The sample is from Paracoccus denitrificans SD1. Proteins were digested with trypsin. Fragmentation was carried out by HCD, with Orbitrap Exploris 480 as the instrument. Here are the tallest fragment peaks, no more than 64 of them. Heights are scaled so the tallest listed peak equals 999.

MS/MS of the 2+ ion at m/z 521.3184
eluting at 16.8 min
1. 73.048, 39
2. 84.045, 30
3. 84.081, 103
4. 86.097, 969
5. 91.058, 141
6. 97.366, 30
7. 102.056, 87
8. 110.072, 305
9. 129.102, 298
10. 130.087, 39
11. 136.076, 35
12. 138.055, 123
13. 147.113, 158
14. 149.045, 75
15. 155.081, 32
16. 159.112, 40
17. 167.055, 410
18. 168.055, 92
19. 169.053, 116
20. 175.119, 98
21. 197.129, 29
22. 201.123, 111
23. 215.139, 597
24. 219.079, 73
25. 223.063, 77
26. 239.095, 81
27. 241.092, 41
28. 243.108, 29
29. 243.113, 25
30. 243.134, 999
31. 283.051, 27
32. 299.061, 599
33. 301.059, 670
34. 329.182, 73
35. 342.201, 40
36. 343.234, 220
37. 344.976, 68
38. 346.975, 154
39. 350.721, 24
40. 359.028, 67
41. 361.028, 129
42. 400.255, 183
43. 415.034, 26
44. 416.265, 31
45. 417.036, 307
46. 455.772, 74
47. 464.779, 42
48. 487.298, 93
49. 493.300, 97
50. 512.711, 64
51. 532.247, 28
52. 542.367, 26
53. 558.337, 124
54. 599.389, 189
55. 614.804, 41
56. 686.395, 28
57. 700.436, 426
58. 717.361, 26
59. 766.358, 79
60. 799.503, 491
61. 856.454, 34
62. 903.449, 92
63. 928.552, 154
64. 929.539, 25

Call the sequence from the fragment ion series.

The precursor sits at m/z 521.3184 with charge 2+, so the neutral mass is 1040.622 Da.

y series (read from the C-terminus; start 19.018, water plus a proton):
y1 147.113: +128.095 = K
y3 343.234: +196.121 = possibly P + V (order not shown)
y5 542.367: +199.133 = possibly A + K (order not shown)
y6 599.389: +57.022 = G
y7 700.436: +101.047 = T
y8 799.503: +99.067 = V
y9 928.552: +129.049 = E
Difference between MH+ and the last y ion: 113.08 = L/I

b ions: N-terminus first, starting mass one proton (1.007):
b2 243.134: +242.127 = possibly E + L/I, or K + N (order not shown)
b3 342.201: +99.067 = V

From these steps alone: LEVTG{199.133}{196.121}K. I and L are not distinguished.

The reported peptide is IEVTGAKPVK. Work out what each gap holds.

199.133 Da is AK, whose residues add up to 199.132.
196.121 Da is PV, whose residues add up to 196.121.
Calculated mass 1040.623 Da; observed 1040.622 Da.

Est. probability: 0.99
Ions assigned: 84.05 [E-H2O immonium] | 84.08 [K-NH3 immonium] | 86.10 [L/I immonium] | 102.06 [E immonium] | 129.10 [y(1)-H2O] | 130.09 [y(1)-NH3] | 147.11 [y(1)] | 197.13 [int. PV] | 201.12 [int. VT] | 215.14 [a(2)] | 243.13 [b(2)] | 329.18 [int. VTGA] | 342.20 [b(3)] | 343.23 [y(3)] | 350.72 [y(7)^2] | 400.26 [y(8)^2] | 455.77 [y(9)-H2O^2] | 464.78 [y(9)^2] | 542.37 [y(5)] | 599.39 [y(6)] | 700.44 [y(7)] | 799.50 [y(8)] | 928.55 [y(9)]
Probably mixed in: LENQAAQIR, 2+, precursor 521.79. Ions: 175.12 [y(1)] | 416.27 [y(3)] | 487.30 [y(4)] | 558.34 [y(5)] | 686.40 [y(6)]